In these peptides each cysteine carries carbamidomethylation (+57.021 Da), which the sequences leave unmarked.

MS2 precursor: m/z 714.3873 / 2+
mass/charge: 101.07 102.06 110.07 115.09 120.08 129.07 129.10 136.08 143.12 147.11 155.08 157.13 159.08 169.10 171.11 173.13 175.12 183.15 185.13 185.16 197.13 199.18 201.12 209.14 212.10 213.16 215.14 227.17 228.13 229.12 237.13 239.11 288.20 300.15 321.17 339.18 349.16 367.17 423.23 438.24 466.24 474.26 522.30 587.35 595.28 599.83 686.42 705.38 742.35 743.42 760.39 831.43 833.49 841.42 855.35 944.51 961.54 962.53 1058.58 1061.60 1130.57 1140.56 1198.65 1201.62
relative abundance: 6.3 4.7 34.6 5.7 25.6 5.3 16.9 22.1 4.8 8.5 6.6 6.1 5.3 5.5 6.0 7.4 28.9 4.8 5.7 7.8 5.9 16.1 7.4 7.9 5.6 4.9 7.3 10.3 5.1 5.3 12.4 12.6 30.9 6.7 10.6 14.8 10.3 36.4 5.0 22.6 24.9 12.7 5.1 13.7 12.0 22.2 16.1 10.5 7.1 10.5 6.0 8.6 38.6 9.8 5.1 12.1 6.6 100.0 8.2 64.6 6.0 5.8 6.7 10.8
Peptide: AGTHVEFVLGQ(+0.98)IR - almost certain
Mods: deamidation on Q11; Chemical formula: C64H102N18O19; Monoisotopic mass: 1426.7569 Da; Precursor mass error: +2.2 ppm; Explained intensity: 75%; Bonds covered: 10 of 12; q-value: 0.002; Order not shown by the fragments: A1-G2, G10-Q11
Peaks accounted for:
962.53	y8
1061.60	y9
833.49	y7
367.17	b4
110.07	imm H
288.20	y2
175.12	y1
120.08	imm F
466.24	b5
438.24	a5
599.83	y10 2+
686.42	y6
339.18	a4
587.35	y5
474.26	y4
239.11	internal TH
237.13	internal HV
944.51	y8-H2O
595.28	b6
705.38	p-H2O 2+
349.16	b4-H2O
841.42	b8
209.14	internal HV-CO
185.16	internal VL-CO
201.12	internal VE-CO
742.35	b7
300.15	internal LGQ(+0.98)
1198.65	y10
101.07	a2
171.11	internal LG
1140.56	b11
212.10	b3-H2O
129.07	b2
229.12	internal VE
159.08	internal GT
213.16	internal VL
143.12	internal LG-CO
102.06	imm E

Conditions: Sample conditions: organism: Homo sapiens; material: ancient dental calculus; protein fraction: insoluble (GuHCl). Digestion protease: trypsin.